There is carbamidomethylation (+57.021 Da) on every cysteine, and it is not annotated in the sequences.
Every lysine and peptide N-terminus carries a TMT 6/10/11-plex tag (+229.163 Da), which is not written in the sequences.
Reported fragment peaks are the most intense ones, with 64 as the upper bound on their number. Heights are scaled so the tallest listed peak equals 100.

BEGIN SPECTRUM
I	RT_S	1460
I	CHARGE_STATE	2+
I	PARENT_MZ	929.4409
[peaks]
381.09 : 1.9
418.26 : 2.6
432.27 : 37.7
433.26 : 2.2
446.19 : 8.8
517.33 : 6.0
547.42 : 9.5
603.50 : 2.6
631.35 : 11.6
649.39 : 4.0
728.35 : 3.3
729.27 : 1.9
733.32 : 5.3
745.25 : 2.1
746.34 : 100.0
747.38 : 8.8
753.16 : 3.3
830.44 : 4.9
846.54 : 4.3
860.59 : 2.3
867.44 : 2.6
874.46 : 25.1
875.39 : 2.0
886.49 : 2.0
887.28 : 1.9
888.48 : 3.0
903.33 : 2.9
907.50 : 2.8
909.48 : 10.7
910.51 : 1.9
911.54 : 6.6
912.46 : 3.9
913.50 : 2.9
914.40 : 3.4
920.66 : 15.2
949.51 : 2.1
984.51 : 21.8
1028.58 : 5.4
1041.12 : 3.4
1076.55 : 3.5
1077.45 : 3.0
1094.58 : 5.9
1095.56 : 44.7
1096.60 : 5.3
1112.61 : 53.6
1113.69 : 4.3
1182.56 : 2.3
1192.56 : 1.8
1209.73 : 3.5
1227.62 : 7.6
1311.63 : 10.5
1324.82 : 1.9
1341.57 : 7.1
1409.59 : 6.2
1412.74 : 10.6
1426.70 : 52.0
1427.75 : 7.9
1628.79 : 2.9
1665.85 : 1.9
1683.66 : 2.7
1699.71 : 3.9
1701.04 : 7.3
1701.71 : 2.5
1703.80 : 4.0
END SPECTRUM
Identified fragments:
  432.27 y4
  547.42 y5
  733.32 y7
  830.44 y8
  984.51 y10
  1112.61 y11
  1227.62 y12
  1341.57 y13
  1412.74 y14
  446.19 b2
  517.33 b3
  631.35 b4
  746.34 b5
  874.46 b6
  1028.58 b8
  1182.56 b10
  1311.63 b11
  1426.70 b12
  1683.66 b15
  909.48 y9-H2O
  1094.58 y11-H2O
  1095.56 y11-NH3
  1209.73 y12-H2O
  728.35 b5-H2O
  914.40 b7-NH3
  1409.59 b12-NH3
  1665.85 b15-H2O
  418.26 a2
  603.50 a4
  846.54 a6
  920.66 p-H2O++
  433.26 y4 13C
  747.38 b5 13C
  875.39 b6 13C
  1096.60 y11-NH3 13C
  1113.69 y11 13C
  1427.75 b12 13C
Top hit: SEANDQGPPGEDGVTR (0.99)
PTMs: only the fixed ones; Elemental formula: C72[13C]4H121N22[15N]O31; Calculated monoisotopic mass: 1856.8703 Da; Matched intensity: 86%; Backbone bonds with an ion: 11 of 15; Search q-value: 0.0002; Precursor neutral mass: 1856.867 Da; Residues whose order the peaks leave open: S1-E2, G7-P8, G13-T15

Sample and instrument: This one is from Homo sapiens. Peptides were produced with trypsin as the protease. Mass spectrometer Orbitrap Fusion Lumos, fragmentation CID. MS2 resolution: low (0.5 m/z tolerance).